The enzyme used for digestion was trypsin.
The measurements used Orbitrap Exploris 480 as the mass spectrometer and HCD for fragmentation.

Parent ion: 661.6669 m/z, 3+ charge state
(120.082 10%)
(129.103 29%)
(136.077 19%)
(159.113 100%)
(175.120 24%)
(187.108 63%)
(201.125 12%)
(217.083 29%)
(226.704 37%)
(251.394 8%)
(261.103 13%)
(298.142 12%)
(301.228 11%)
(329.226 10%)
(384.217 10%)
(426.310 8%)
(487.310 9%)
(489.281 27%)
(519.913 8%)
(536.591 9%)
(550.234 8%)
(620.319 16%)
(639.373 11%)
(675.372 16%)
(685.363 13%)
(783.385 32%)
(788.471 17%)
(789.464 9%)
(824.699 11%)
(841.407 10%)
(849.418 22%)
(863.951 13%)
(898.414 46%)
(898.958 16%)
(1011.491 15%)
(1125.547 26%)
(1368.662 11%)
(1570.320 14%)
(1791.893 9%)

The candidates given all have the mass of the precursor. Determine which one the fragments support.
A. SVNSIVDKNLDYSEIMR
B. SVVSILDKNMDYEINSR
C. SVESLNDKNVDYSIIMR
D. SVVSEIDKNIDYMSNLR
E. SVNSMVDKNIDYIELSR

D

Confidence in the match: confident, 99%
Annotation:
136.08  Imm-Y
159.11  a2
175.12  y1
187.11  b2
217.08  internal-SE
489.28  y4
620.32  y5
783.39  y6
849.42  y14^2+
898.41  y7
898.96  y15^2+
1011.49  y8
1125.55  y9
1368.66  y11